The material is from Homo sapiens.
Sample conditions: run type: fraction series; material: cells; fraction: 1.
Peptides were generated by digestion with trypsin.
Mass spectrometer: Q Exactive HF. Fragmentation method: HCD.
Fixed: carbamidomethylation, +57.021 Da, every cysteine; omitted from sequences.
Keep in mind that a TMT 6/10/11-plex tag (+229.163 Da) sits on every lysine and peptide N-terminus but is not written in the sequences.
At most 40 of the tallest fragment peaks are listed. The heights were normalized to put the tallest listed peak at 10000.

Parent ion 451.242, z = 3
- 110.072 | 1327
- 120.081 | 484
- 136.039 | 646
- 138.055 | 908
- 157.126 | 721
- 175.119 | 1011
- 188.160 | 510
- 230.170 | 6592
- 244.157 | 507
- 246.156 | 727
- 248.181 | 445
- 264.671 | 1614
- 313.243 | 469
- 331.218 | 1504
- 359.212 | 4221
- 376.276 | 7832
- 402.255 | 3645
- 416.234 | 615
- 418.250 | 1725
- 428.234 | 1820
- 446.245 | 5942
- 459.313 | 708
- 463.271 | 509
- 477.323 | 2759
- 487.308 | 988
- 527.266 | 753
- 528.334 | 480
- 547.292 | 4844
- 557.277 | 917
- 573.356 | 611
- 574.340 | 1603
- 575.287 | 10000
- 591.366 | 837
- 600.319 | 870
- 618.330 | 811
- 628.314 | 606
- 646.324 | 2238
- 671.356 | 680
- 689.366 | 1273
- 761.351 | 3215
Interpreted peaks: 230.170 is cleaved tag, 331.218 is a1, 359.212 is b1, 376.276 is y1, 418.250 is a2, 428.234 is b2-H2O, 446.245 is b2, 459.313 is y2-H2O, 477.323 is y2, 547.292 is a3, 557.277 is b3-H2O, 573.356 is y3-H2O, 574.340 is y3-NH3, 575.287 is b3, 591.366 is y3, 618.330 is a4, 628.314 is b4-H2O, 646.324 is b4, 689.366 is y4-NH3, 761.351 is b5
Top hit: ESEADNTK
Estimated confidence: almost certain
Other candidates: none found
Modifications: only the fixed ones; Calculated monoisotopic mass: 1350.7033 Da; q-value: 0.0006; Protein match: PDZ and LIM domain protein 5 (PDLIM5, Q96HC4); Location: 297-304; Species: Homo sapiens; Measured neutral mass: 1350.704 Da; Residues the ladder does not order: none